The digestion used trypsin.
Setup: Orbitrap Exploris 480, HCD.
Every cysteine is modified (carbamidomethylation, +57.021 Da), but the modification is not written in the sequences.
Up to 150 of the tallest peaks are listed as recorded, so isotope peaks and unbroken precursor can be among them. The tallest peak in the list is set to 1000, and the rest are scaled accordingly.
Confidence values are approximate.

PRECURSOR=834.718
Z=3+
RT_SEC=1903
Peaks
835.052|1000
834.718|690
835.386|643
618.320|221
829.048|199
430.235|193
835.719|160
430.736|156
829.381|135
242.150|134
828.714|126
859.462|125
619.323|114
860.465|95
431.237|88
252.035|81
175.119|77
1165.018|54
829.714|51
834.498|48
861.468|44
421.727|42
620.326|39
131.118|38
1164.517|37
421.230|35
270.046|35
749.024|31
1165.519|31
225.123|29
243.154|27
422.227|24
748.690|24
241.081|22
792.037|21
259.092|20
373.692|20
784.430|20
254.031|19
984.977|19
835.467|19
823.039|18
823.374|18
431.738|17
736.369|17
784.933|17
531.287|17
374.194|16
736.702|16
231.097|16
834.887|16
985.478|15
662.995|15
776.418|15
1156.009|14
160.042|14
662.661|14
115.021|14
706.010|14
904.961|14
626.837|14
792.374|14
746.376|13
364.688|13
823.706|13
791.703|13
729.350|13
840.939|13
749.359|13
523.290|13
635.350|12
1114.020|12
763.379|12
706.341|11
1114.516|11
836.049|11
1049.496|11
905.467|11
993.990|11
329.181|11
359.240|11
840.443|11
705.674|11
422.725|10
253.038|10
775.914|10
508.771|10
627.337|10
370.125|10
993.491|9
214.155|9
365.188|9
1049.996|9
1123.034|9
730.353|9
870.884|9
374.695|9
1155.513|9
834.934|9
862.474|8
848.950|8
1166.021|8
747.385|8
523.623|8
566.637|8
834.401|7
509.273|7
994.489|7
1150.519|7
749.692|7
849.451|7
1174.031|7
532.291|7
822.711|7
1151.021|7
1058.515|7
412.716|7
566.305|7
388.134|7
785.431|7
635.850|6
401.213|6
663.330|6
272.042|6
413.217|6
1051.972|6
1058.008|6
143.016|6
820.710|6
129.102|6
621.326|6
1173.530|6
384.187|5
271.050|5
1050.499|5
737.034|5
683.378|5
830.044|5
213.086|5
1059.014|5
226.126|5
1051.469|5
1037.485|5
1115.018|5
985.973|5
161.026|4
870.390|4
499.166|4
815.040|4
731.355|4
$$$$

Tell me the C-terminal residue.
Arginine, i.e. R.

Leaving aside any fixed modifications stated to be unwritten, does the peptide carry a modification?
No, nothing to report.

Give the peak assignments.
175.12,y1
401.21,y3
763.38,y6
508.77,y8++
635.35,y10++
784.43,y13++
848.95,y14++
993.49,y16++
1058.01,y17++
705.67,y17+++
748.69,y18+++
791.70,y19+++
259.09,b2
388.13,b3
870.39,b14++
1051.47,b17++
1164.52,b19++
384.19,y3-NH3
626.84,y10-NH3++
683.38,y11-NH3++
775.91,y13-NH3++
840.44,y14-NH3++
904.96,y15-NH3++
984.98,y16-NH3++
1049.50,y17-NH3++
1114.02,y18-NH3++
241.08,b2-H2O
370.13,b3-H2O
499.17,b4-H2O
1155.51,b19-H2O++
1156.01,b19-NH3++
231.10,a2
828.71,precursor-H2O+++
834.72,precursor+++
509.27,y8++ isotope
627.34,y10-NH3++ isotope
635.85,y10++ isotope
706.01,y17+++ isotope
706.34,y17+++ 2nd isotope
749.02,y18+++ isotope
749.36,y18+++ 2nd isotope
749.69,y18+++ 3rd isotope
776.42,y13-NH3++ isotope
784.93,y13++ isotope
785.43,y13++ 2nd isotope
792.04,y19+++ isotope
792.37,y19+++ 2nd isotope
829.05,precursor-H2O+++ isotope
829.38,precursor-H2O+++ 2nd isotope
829.71,precursor-H2O+++ 3rd isotope
835.05,precursor+++ isotope
835.39,precursor+++ 2nd isotope
835.72,precursor+++ 3rd isotope
840.94,y14-NH3++ isotope
849.45,y14++ isotope
870.88,b14++ isotope
905.47,y15-NH3++ isotope
985.48,y16-NH3++ isotope
985.97,y16-NH3++ 2nd isotope
993.99,y16++ isotope
994.49,y16++ 2nd isotope
1050.00,y17-NH3++ isotope
1050.50,y17-NH3++ 2nd isotope
1051.97,b17++ isotope
1058.52,y17++ isotope
1059.01,y17++ 2nd isotope
1114.52,y18-NH3++ isotope
1115.02,y18-NH3++ 2nd isotope
1165.02,b19++ isotope
1165.52,b19++ 2nd isotope
1166.02,b19++ 3rd isotope

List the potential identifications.
  EEEECEEGQIPRPRPQHPER (99%)